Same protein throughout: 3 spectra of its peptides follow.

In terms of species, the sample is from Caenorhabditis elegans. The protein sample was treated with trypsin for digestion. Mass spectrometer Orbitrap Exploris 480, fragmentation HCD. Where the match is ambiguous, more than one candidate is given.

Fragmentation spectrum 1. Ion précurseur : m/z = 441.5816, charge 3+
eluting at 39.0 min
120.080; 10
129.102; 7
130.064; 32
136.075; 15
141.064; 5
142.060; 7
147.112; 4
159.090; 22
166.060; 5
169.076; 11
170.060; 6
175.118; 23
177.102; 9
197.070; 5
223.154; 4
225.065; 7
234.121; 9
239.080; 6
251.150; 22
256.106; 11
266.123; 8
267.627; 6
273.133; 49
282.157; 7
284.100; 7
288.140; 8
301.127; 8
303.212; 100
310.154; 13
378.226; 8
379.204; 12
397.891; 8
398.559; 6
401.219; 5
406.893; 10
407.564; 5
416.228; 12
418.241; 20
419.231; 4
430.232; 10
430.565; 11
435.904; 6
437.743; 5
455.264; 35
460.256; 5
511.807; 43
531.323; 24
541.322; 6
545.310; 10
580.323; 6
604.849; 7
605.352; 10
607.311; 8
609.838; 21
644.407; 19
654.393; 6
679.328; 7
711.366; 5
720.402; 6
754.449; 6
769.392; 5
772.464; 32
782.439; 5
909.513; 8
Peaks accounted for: [(159.090, "imm W"), (175.118, "y1"), (223.154, "internal LH-CO"), (251.150, "internal LH"), (266.123, "internal HQ"), (267.627, "b4-NH3++"), (273.133, "a2"), (284.100, "b2-NH3"), (301.127, "b2"), (303.212, "y2"), (378.226, "y6-NH3++"), (379.204, "internal LHQ"), (418.241, "y3"), (435.904, "precursor-NH3+++"), (455.264, "y7++"), (511.807, "y8++"), (531.323, "y4"), (604.849, "y9++"), (605.352, "y9++ isotope"), (644.407, "y5"), (679.328, "b5"), (754.449, "y6-H2O"), (772.464, "y6")]
Assignment: NWLHQILDKR - very strong

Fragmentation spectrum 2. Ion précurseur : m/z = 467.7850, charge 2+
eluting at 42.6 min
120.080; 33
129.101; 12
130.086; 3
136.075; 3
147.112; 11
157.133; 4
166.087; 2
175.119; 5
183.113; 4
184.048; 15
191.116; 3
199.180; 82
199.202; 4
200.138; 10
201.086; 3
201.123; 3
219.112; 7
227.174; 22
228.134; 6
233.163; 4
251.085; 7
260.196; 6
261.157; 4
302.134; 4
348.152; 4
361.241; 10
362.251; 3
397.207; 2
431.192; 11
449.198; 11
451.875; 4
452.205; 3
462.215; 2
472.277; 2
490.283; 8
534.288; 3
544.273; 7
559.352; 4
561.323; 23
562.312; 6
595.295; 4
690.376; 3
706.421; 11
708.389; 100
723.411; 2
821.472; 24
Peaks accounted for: [(120.080, "imm F"), (129.101, "y1-H2O"), (130.086, "y1-NH3"), (147.112, "y1"), (191.116, "internal FA-CO"), (199.180, "a2"), (201.086, "internal AE"), (219.112, "internal FA"), (227.174, "b2"), (233.163, "internal LF-CO"), (260.196, "y2"), (261.157, "internal LF"), (302.134, "internal AET"), (348.152, "internal FAE"), (361.241, "y3"), (449.198, "internal FAET"), (472.277, "y4-H2O"), (490.283, "y4"), (561.323, "y5"), (690.376, "y6-H2O"), (708.389, "y6"), (821.472, "y7")]
Assignment: LLFAETIK - very strong

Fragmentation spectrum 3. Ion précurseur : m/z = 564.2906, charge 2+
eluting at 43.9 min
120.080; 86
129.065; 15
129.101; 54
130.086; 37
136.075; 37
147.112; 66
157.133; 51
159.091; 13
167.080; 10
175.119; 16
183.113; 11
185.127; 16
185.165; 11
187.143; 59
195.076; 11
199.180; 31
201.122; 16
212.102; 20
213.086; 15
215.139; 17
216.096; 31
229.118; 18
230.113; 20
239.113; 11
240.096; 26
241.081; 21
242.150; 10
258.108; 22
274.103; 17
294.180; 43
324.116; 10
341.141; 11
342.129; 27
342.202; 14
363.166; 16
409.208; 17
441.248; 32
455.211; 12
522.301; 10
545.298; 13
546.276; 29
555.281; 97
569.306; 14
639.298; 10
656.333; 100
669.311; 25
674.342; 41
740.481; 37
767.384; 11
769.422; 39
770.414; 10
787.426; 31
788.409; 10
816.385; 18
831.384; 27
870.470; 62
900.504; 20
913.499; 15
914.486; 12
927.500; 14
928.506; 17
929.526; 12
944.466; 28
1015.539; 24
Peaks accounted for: [(120.080, "imm F"), (129.101, "y1-H2O"), (130.086, "y1-NH3"), (147.112, "y1"), (183.113, "internal LS-H2O"), (187.143, "internal TL-CO"), (201.122, "internal LS"), (215.139, "internal TL"), (216.096, "internal SQ"), (230.113, "a2"), (240.096, "b2-H2O"), (241.081, "b2-NH3"), (258.108, "b2"), (294.180, "y2"), (341.141, "b3-H2O"), (342.129, "b3-NH3"), (363.166, "internal SQF"), (441.248, "y3"), (455.211, "b4-NH3"), (555.281, "precursor-H2O++"), (569.306, "y4"), (656.333, "y5"), (669.311, "b6-H2O"), (769.422, "y6"), (816.385, "b7-H2O"), (870.470, "y7")]
Assignment: QETLSQFFK - very strong

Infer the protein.
BEN domain-containing protein (CELE_F12F6.1, G5EE62).

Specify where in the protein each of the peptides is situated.
QETLSQFFK (196-204), NWLHQILDKR (629-638), LLFAETIK (789-796).

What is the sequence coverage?
Coverage: 27 of 853 residues, 3%.